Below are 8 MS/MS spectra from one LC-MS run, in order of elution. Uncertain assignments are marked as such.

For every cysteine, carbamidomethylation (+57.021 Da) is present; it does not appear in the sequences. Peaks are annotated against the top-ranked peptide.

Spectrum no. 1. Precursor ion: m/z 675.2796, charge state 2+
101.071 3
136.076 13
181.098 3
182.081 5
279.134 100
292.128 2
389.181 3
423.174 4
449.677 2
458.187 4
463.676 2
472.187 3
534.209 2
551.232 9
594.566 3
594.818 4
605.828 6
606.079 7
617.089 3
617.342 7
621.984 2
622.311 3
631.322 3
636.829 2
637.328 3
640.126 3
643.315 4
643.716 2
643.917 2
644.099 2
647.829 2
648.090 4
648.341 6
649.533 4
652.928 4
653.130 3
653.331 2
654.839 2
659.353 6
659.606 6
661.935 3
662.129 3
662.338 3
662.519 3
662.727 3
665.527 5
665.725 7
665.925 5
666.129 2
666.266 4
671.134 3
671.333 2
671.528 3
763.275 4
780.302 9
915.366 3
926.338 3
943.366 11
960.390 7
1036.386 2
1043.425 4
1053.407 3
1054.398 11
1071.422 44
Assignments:
182.081,y1
279.134,y2
423.174,b5
551.232,b6
780.302,b8
943.366,b9
472.187,b9 2+
1071.422,b10
389.181,y3-H2O
534.209,b6-NH3
763.275,b8-NH3
926.338,b9-NH3
463.676,b9-NH3 2+
1053.407,b10-H2O
1054.398,b10-NH3
915.366,a9
1043.425,a10
292.128,internal-YQ
101.071,immonium Q
136.076,immonium Y
Top hit: GGGNHQN(deam)NYQPY 0.85 or GGGNHQ(deam)NNYQPY 0.05 or GGGNHQNN(deam)YQPY 0.05
Theoretical neutral mass: 1348.5432 Da; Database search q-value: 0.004; Precursor neutral mass: 1348.545 Da

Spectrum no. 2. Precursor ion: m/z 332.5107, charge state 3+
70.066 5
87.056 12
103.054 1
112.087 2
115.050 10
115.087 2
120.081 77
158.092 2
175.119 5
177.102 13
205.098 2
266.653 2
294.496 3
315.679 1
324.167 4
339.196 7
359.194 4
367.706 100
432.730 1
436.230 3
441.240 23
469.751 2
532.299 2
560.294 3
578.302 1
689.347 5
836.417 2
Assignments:
175.119,y1
436.230,y4
339.196,y6 2+
367.706,y7 2+
441.240,y8 2+
294.496,y8 3+
469.751,y9 2+
115.050,b2
560.294,b6
158.092,y1-NH3
359.194,y7-NH3 2+
432.730,y8-NH3 2+
87.056,a2
532.299,a6
177.102,internal-GF-CO
205.098,internal-GF
112.087,immonium R-NH3
120.081,immonium F
Top hit: GGFGGR(me2)GGFR 0.90
Theoretical neutral mass: 994.5097 Da; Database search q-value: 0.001; Precursor neutral mass: 994.510 Da

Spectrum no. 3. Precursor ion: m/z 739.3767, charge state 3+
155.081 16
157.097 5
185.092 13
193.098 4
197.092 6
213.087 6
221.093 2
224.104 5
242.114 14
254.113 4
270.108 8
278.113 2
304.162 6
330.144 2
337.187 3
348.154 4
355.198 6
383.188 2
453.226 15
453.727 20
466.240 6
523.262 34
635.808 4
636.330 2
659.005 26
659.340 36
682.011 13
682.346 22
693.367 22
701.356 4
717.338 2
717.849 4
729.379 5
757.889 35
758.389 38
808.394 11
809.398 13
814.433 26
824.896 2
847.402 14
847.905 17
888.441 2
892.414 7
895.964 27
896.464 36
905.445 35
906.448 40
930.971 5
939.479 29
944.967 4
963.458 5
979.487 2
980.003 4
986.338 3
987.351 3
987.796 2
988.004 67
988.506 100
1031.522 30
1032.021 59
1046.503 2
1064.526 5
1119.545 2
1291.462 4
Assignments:
304.162,y2
892.414,y7
963.458,y8
1119.545,y10
729.379,y13 2+
757.889,y14 2+
814.433,y15 2+
895.964,y16 2+
939.479,y17 2+
988.004,y18 2+
659.005,y18 3+
1031.522,y19 2+
155.081,b2
242.114,b3
930.971,y17-NH3 2+
979.487,y18-NH3 2+
224.104,b3-H2O
330.144,internal-PSY-H2O
348.154,internal-PSY
355.198,internal-VAPS
659.340,y18 3+ isotope
758.389,y14 2+ isotope
896.464,y16 2+ isotope
988.506,y18 2+ isotope
1032.021,y19 2+ isotope
Top hit: GPSPSYLGGPR(me2)GVAPSQFEER 0.85 or another sequence or form 0.15
Theoretical neutral mass: 2215.1022 Da; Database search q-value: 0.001; Precursor neutral mass: 2215.108 Da

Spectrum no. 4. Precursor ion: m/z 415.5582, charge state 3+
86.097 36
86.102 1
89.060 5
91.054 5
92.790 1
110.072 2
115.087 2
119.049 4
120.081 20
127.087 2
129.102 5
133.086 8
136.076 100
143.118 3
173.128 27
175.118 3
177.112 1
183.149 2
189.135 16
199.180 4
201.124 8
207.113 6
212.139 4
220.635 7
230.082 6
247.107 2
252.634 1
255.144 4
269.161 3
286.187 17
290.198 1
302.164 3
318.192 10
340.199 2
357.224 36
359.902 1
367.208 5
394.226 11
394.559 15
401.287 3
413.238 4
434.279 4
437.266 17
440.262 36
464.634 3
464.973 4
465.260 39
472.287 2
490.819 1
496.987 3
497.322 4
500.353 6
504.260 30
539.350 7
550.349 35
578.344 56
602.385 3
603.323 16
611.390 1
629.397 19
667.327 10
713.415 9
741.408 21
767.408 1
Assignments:
189.135,y1
286.187,y2
357.224,y3
504.260,y4
252.634,y4 2+
667.327,y5
318.192,b2
465.260,b3
578.344,b4
741.408,b5
269.161,y2-NH3
340.199,y3-NH3
440.262,y4-CH4SO
220.635,y4-CH4SO 2+
603.323,y5-CH4SO
290.198,a2
437.266,a3
550.349,a4
713.415,a5
394.226,precursor-CH4SO 3+
86.097,immonium L/I
120.081,immonium F
136.076,immonium Y
394.559,precursor-CH4SO 3+ isotope
Top hit: R(me)FFLYM(ox)APR(me) 0.90
Theoretical neutral mass: 1243.6536 Da; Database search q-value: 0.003; Precursor neutral mass: 1243.653 Da

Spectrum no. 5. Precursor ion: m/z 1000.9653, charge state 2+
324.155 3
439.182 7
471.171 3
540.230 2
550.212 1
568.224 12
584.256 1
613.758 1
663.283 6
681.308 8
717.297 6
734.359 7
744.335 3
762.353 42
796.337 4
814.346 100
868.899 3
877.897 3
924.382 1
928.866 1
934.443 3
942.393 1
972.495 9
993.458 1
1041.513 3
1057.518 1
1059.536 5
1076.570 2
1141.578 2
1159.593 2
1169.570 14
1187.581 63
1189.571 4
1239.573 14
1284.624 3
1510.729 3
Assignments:
717.297,y6
814.346,y7
942.393,y8
1239.573,y11
663.283,b7
762.353,b8
972.495,b10
1059.536,b11
1187.581,b12
1284.624,b13
1510.729,b15
877.897,b17 2+
934.443,b18 2+
796.337,y7-H2O
924.382,y8-H2O
744.335,b8-H2O
1041.513,b11-H2O
1169.570,b12-H2O
868.899,b17-H2O 2+
734.359,a8
1159.593,a12
324.155,internal-PPE
439.182,internal-PPED
471.171,internal-PEDE
568.224,internal-PPEDE
584.256,internal-PEDEL
681.308,internal-PPEDEL
Top hit: GGEHGPQVPLSQPPEDELD 0.99
Theoretical neutral mass: 1999.9123 Da; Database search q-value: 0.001; Precursor neutral mass: 1999.916 Da

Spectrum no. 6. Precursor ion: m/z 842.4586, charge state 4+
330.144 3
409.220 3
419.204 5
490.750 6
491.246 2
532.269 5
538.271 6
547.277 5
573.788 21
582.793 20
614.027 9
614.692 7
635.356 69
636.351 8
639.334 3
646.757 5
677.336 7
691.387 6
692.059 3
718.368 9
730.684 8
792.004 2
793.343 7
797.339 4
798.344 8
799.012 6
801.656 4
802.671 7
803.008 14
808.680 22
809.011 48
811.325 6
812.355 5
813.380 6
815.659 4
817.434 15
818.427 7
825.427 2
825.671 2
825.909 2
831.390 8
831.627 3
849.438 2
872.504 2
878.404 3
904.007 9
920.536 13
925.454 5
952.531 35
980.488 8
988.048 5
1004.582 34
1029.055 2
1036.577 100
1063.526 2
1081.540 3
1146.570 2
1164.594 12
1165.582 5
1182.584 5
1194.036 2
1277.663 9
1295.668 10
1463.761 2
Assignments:
904.007,y17 2+
952.531,y18 2+
635.356,y18 3+
988.048,y19 2+
1036.577,y20 2+
691.387,y20 3+
718.368,b7
817.434,b8
409.220,b8 2+
980.488,b9
490.750,b9 2+
1081.540,b10
1182.584,b11
1295.668,b12
1463.761,b14
920.536,y18-CH4SO 2+
1004.582,y20-CH4SO 2+
1063.526,b10-H2O
532.269,b10-H2O 2+
1164.594,b11-H2O
1165.582,b11-NH3
582.793,b11-H2O 2+
1277.663,b12-H2O
639.334,b12-H2O 2+
Top hit: APANHQVVYTTLPAPPAQAPLR(me2)GTVM(ox)QAPAVR 0.30 or another sequence or form 0.70
Precursor neutral mass: 3365.805 Da

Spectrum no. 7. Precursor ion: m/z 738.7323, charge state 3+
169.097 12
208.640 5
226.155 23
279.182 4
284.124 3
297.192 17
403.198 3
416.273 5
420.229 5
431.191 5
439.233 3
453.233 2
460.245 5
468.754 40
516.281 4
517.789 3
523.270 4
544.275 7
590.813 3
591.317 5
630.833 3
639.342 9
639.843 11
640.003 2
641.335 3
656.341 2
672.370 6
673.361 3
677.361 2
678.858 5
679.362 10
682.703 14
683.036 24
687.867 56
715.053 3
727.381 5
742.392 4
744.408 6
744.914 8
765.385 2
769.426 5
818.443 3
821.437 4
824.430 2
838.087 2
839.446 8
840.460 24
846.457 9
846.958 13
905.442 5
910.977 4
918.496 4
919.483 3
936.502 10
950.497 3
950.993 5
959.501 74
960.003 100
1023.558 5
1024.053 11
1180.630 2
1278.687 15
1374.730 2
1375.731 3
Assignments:
416.273,y3
208.640,y3 2+
742.392,y7
839.446,y8
420.229,y8 2+
936.502,y9
468.754,y9 2+
1180.630,y11
590.813,y11 2+
639.342,y12 2+
1374.730,y13
687.867,y13 2+
744.408,y14 2+
846.457,y16 2+
910.977,y17 2+
959.501,y18 2+
640.003,y18 3+
1023.558,y19 2+
682.703,y19 3+
715.053,y20 3+
169.097,b2
297.192,b3
727.381,b7
840.460,b8
517.789,b10 2+
1278.687,b12
639.843,b12 2+
1375.731,b13
821.437,y8-H2O
918.496,y9-H2O
919.483,y9-NH3
460.245,y9-NH3 2+
678.858,y13-H2O 2+
950.497,y18-H2O 2+
950.993,y18-NH3 2+
279.182,b3-H2O
679.362,b13-H2O 2+
226.155,internal-PK
284.124,internal-PEG
431.191,internal-PEGF
439.233,internal-PPPF
544.275,internal-PEGFL
656.341,internal-PKPEGF
591.317,y11 2+ isotope
683.036,y19 3+ isotope
744.914,y14 2+ isotope
846.958,y16 2+ isotope
960.003,y18 2+ isotope
1024.053,y19 2+ isotope
Top hit: APKPEGFLPPPFPPPGGDR(me)GR(me) 0.90
Theoretical neutral mass: 2213.1746 Da; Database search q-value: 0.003; Precursor neutral mass: 2213.175 Da

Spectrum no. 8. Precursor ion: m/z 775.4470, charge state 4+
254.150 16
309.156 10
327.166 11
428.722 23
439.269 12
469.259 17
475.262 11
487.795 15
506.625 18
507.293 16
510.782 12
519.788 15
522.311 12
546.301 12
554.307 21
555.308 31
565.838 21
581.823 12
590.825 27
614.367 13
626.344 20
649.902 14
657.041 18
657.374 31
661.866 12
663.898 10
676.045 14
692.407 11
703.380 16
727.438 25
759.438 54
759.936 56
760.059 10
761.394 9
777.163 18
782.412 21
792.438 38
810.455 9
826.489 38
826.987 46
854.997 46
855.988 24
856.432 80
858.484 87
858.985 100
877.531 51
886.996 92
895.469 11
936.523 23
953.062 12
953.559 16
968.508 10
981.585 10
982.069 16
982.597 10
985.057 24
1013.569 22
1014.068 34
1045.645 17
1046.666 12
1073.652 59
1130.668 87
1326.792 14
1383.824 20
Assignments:
554.307,y10 2+
759.438,y14 2+
506.625,y14 3+
858.484,y16 2+
886.996,y17 2+
936.523,y18 2+
985.057,y19 2+
657.041,y19 3+
1013.569,y20 2+
676.045,y20 3+
877.531,b9
439.269,b9 2+
487.795,b10 2+
1073.652,b11
1130.668,b12
565.838,b12 2+
614.367,b13 2+
1326.792,b14
663.898,b14 2+
1383.824,b15
692.407,b15 2+
522.311,y4-NH3
727.438,y14-CH4SO 2+
826.489,y16-CH4SO 2+
854.997,y17-CH4SO 2+
953.062,y19-CH4SO 2+
254.150,internal-PVG
507.293,internal-PVGPVG
657.374,y19 3+ isotope
759.936,y14 2+ isotope
826.987,y16-CH4SO 2+ isotope
858.985,y16 2+ isotope
953.559,y19-CH4SO 2+ isotope
1014.068,y20 2+ isotope
Top hit: TPLGPR(me)VAAPVGPVGPTPTVLPM(ox)GAPVPR(me)PR 0.30 or another sequence or form 0.70
Precursor neutral mass: 3097.759 Da

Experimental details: The sample comes from Homo sapiens. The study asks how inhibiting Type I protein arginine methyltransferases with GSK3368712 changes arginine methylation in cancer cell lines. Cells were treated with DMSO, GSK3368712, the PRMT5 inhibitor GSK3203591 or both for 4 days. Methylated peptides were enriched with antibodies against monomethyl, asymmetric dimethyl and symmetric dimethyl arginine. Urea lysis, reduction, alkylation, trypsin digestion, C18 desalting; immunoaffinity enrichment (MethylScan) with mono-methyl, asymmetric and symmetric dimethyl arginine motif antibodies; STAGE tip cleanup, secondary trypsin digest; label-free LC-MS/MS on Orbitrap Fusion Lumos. Enzyme used for proteolysis: trypsin. Fragmented by HCD.